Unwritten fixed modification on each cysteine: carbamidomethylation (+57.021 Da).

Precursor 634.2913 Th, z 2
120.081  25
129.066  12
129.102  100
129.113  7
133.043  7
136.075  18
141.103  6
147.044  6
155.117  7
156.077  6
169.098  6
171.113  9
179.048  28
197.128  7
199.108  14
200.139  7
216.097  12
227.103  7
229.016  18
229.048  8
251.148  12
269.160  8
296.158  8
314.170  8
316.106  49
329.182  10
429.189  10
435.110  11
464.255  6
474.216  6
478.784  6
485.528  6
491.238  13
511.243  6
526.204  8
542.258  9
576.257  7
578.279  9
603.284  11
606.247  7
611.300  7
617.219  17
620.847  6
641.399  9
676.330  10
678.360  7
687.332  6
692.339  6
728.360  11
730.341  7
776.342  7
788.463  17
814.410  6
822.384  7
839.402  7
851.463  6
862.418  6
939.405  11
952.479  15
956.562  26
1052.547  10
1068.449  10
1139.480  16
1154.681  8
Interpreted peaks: 179.048 y1 +C; 316.106 y2 +H; 429.189 y3 +L; 576.257 y4 +F; 776.342 y6 +AE; 939.405 y7 +Y; 1068.449 y8 +E; 1139.480 y9 +A; 200.139 b2 +KA; 329.182 b3 +E; 692.339 b6 +YAE; 839.402 b7 +F; 952.479 b8 +L; 120.081 imm. F; 133.043 imm. C(cam); 136.075 imm. Y
Candidate: KAEYAEFLHC
Match probability: 0.99
Modified residues: only the fixed ones
Mass error: -1.8 ppm
Matched intensity: 31%
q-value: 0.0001
From protein: Dynamin-3 (DNM3, Q9UQ16)
Measured neutral mass: 1266.568 Da
Stretches of unproven order: A5-E6

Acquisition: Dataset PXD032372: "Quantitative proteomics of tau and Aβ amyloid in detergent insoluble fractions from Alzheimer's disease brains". Material from Homo sapiens was analysed. Recorded for this sample: material: frontal cortex; clinical group: Alzheimer's disease. The protease used was Lys-N. MS2 spectra: HCD, acquired on Orbitrap Eclipse.